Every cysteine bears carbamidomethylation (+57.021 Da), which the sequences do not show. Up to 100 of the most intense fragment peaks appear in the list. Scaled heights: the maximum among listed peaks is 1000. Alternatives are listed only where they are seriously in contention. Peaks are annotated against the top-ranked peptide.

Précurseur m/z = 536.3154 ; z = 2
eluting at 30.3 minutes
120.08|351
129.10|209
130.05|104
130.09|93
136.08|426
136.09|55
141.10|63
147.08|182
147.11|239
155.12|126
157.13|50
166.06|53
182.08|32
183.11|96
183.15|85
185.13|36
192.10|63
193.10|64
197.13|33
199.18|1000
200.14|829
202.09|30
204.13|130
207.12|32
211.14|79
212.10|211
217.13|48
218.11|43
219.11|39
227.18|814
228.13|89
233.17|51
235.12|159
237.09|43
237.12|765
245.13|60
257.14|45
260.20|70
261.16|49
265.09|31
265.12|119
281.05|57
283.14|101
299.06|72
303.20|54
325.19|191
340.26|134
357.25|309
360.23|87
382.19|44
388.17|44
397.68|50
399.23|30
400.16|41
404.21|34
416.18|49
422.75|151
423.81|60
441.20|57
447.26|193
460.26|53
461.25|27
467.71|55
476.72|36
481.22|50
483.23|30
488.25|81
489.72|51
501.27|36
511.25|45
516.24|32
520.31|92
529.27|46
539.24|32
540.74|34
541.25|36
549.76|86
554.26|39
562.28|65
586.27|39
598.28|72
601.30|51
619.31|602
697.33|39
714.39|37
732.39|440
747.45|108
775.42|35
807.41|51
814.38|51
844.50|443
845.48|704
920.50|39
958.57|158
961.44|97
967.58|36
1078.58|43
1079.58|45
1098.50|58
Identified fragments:
m/z 129.10: y1-H2O
m/z 130.09: y1-NH3
m/z 136.08: Imm-Y
m/z 147.11: y1
m/z 200.14: a2
m/z 228.13: b2
m/z 260.20: y2
m/z 325.19: b3
m/z 357.25: y3
m/z 422.75: y7++
m/z 488.25: int PNIY
m/z 520.31: y4
m/z 747.45: y6
m/z 844.50: y7
Shortlist:
- NIPNIYPIK | 0.98
Modifications: none; Formula: C51H82N12O13; Error: +3.6 ppm; Explained intensity: 26%; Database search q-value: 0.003; Order taken from the database: N1-I2, N4-I5

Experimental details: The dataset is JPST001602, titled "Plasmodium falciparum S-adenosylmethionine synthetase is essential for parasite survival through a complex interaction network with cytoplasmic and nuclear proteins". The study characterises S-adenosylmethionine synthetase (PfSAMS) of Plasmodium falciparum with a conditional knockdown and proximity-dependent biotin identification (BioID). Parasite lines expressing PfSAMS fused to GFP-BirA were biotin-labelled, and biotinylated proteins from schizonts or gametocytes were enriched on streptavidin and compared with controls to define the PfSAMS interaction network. Sample conditions: organism: Plasmodium falciparum; strain: NF54; extract: streptavidin pull-down of biotinylated proteins; method: nanoLC-MS/MS Orbitrap Exploris 480 DDA positive mode. The digestion used trypsin. Ion dissociation was performed by HCD.